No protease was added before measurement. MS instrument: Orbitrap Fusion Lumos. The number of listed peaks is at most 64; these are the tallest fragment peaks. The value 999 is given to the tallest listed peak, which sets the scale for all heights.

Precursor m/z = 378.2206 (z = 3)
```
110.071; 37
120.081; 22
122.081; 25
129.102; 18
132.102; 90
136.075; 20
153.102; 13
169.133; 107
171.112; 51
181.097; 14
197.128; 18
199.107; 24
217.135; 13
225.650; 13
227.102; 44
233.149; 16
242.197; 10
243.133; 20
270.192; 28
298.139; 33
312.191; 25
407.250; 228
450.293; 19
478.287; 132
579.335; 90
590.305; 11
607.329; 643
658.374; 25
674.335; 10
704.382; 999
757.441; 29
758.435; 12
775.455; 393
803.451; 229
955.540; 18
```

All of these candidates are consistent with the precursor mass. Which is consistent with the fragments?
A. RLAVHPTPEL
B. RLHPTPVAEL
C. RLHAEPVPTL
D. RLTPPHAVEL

Choose C, RLHAEPVPTL.

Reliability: 0.99
Fragment assignments: 110.071 = immonium H; 132.102 = y1; 169.133 = internal PV-CO; 171.112 = internal PT-CO; 181.097 = internal PT-H2O; 197.128 = internal PV; 199.107 = internal PT; 227.102 = internal EP; 233.149 = y2; 242.197 = a2; 270.192 = b2; 298.139 = internal AEP; 312.191 = y3-H2O; 407.250 = b3; 450.293 = a4; 478.287 = b4; 579.335 = a5; 590.305 = b5-NH3; 607.329 = b5; 704.382 = b6; 775.455 = a7; 803.451 = b7